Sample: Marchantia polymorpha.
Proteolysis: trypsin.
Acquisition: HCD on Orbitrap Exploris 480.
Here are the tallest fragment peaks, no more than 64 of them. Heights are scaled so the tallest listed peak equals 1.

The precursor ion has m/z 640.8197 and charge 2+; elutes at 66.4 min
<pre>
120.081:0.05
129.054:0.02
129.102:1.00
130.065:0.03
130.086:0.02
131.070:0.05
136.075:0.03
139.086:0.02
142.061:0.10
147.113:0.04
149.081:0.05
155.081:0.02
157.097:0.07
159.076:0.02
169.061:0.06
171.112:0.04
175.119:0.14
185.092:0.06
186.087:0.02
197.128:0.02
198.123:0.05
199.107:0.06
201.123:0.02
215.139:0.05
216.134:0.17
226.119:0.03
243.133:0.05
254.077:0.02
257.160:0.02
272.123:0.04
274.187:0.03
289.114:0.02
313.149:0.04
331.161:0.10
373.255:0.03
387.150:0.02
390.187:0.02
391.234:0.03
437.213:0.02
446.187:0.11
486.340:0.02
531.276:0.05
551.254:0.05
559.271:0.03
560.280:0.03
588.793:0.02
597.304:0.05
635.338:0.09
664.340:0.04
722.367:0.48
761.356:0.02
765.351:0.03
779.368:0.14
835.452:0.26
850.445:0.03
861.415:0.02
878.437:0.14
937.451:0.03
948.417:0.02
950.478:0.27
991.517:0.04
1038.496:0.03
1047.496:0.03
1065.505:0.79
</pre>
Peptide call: SKDDISC(mmts)IVVR, 99%
Mods: methylthio (MMTS) blocking on C7; Backbone bonds with an ion: 10 of 10; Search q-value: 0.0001; Precursor neutral mass: 1279.625 Da; Residues the ladder does not order: none
Labelled peaks:
1065.505 → y9
722.367 → y6
950.478 → y8
835.452 → y7
216.134 → b2
175.119 → y1
446.187 → b4
331.161 → b3
635.338 → y5
199.107 → b2-NH3
597.304 → y10^2
531.276 → a5
198.123 → b2-H2O
313.149 → b3-H2O
1047.496 → y9-H2O
373.255 → y3
274.187 → y2
559.271 → b5
201.123 → IS internal
486.340 → y4
257.160 → y2-NH3
588.793 → y10-NH3^2